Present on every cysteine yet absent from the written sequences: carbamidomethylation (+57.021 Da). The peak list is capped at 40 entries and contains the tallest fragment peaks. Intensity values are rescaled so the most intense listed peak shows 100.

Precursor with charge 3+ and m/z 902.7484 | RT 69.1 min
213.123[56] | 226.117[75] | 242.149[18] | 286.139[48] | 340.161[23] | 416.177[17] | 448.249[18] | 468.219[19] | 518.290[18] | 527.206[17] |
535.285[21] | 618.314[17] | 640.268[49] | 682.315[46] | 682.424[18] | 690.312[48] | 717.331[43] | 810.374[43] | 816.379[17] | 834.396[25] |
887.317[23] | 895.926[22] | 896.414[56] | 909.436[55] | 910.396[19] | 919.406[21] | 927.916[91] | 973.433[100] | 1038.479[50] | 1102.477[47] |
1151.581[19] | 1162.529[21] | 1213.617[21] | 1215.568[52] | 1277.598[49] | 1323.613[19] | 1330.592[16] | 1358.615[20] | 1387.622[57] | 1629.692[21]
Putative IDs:
1. TTTYTQGVPQNQGDLEYQM[Oxidation]STTAR (confidence 0.90)
Chemical formula: C112H176N32O44S; Precursor mass error: -0.2 ppm; Explained intensity: 66%; Neutral mass: 2705.223 Da
Matched peaks: 226.117 [int(PQ)] | 286.139 [b3-H2O+] | 340.161 [int(PQN)] | 448.249 [y4+] | 468.219 [int(PQNQ)] | 535.285 [y5+] | 618.314 [y6-CH4SO+] | 640.268 [int(PQNQGD)] | 682.315 [y6+] | 810.374 [y7+] | 834.396 [b8-H2O+] | 909.436 [y8-CH4SO+] | 919.406 [y16-NH3++] | 927.916 [y16++] | 973.433 [y8+] | 1038.479 [y9-CH4SO+] | 1102.477 [y9+] | 1215.568 [y10+] | 1323.613 [y12-CH4SO+] | 1330.592 [y11+] | 1358.615 [b13-H2O+] | 1387.622 [y12+] | 1629.692 [y14+]

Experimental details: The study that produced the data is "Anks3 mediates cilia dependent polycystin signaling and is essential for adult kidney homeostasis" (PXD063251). Biological source: Mus musculus. Conditions of this sample: strain: Pkd1 flox/flox; Pax8rtTA; TetOCre; material: primary kidney cell culture; extract: anti-Anks3 immunoprecipitate, 75 kDa gel band. The protein sample was treated with trypsin for digestion. Instrument: Q Exactive Plus.